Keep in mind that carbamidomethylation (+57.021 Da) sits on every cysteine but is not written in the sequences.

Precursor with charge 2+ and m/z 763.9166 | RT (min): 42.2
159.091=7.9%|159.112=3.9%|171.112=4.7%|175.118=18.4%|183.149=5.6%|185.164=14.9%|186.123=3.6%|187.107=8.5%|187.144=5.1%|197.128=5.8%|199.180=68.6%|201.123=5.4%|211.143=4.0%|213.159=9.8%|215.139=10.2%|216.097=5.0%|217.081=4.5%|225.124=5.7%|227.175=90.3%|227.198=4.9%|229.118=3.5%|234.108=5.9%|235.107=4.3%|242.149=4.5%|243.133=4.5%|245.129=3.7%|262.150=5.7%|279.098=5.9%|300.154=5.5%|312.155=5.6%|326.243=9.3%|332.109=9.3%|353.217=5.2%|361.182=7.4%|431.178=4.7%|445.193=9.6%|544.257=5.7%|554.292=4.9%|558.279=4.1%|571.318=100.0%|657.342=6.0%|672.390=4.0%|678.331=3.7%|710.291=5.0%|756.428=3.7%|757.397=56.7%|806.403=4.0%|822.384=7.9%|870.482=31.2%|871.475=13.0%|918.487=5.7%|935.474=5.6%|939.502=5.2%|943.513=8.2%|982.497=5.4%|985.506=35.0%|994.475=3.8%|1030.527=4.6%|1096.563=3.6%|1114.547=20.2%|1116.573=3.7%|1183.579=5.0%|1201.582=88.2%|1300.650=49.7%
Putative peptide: LLVSEDLWPLGER
Estimated confidence: firm
Competing matches: none in contention
Mods: none; Monoisotopic mass: 1525.8140 Da; Share of listed intensity explained: 79%; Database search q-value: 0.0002; Measured neutral mass: 1525.819 Da
Annotation:
- imm. W, 159.091
- int. VS-CO, 159.112
- int. LG, 171.112
- y1, 175.118
- int. PL-CO, 183.149
- int. LV-CO, 185.164
- int. VS, 187.107
- a2, 199.180
- int. DL-CO, 201.123
- int. PL, 211.143
- int. LV, 213.159
- int. SE, 217.081
- b2, 227.175
- int. DL, 229.118
- int. LGE, 300.154
- b3, 326.243
- int. SED, 332.109
- y3, 361.182
- int. VSED, 431.178
- int. SEDL, 445.193
- y5-NH3, 554.292
- y5, 571.318
- b6, 657.342
- y6, 757.397
- y7, 870.482
- y8, 985.506
- y9, 1114.547
- y10-H2O, 1183.579
- y10, 1201.582
- y11, 1300.650

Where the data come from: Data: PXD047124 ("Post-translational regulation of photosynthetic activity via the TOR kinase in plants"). The sample is from Nicotiana benthamiana. Protease: trypsin. Instrument: Q Exactive (fragmentation by HCD).